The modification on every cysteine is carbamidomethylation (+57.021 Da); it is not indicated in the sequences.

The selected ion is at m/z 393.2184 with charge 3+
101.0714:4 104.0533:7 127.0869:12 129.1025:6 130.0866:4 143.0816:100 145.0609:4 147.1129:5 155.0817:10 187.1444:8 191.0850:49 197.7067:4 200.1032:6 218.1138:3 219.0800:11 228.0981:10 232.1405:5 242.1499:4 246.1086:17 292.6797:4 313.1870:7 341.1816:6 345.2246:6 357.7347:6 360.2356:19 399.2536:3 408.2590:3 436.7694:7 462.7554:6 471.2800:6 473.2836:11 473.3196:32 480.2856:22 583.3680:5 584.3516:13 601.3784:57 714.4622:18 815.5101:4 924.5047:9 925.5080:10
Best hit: SMSGTIQLGRK
Est. probability: 99%
Protein: Vesicle transport protein SEC20 (BNIP1, Q12981); Position in protein: 179-189
Peak labels:
Q immonium	101.07
M immonium	104.05
y1-H2O	129.10
y1-NH3	130.09
int. SG	145.06
y1	147.11
a2	191.09
b2	219.08
int. SGT-H2O	228.10
int. IQ	242.15
int. SGT	246.11
y5-NH3(2+)	292.68
y6(2+)	357.73
y3	360.24
y7-H2O(2+)	399.25
y7(2+)	408.26
y8(2+)	436.77
y9-H2O(2+)	471.28
y4	473.32
y9(2+)	480.29
y5-NH3	584.35
y5	601.38
y6	714.46
y7	815.51

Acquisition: The biological material was derived from Homo sapiens. Conditions of this sample: strain: HEK293; material: cells; fraction: 05. The digesting enzyme was trypsin. MS2 fragmentation method: HCD.